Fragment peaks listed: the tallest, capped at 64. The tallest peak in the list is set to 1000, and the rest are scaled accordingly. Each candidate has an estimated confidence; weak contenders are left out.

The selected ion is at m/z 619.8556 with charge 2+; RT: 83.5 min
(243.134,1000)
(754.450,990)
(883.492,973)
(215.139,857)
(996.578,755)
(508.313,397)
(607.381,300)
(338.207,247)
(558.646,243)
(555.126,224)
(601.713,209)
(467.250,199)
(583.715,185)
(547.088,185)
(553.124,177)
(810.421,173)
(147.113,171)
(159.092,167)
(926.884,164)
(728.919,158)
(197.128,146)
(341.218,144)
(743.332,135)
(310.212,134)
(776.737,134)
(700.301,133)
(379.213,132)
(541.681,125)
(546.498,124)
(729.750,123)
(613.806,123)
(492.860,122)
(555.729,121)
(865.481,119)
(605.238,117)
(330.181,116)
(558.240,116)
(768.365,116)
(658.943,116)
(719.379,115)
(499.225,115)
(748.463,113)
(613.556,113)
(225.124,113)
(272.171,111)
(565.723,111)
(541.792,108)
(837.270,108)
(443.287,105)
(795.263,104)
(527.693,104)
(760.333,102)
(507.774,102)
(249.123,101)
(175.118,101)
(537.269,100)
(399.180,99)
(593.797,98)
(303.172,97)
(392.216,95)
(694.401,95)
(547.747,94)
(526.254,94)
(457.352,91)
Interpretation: EILEFVTFLK (0.99)
Chemical formula: C61H95N11O16
Matched intensity: 49%
Bond coverage: 6 of 9
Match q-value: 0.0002
From protein: ATP-dependent metallopeptidase HflB subfamily protein (TGME49_202630, S8F993)
Location: 653-662
Organism: Toxoplasma gondii
Fragment annotation: y1 = 147.113, a2 = 215.139, b2-H2O = 225.124, b2 = 243.134, internal TF = 249.123, b3-H2O = 338.207, b4-H2O = 467.250, y4 = 508.313, y5 = 607.381, y6 = 754.450, y7-H2O = 865.481, y7 = 883.492, y8 = 996.578

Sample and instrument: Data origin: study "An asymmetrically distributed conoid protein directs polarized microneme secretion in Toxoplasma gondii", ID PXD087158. organism=Toxoplasma gondii ME49. Digestion enzyme: trypsin.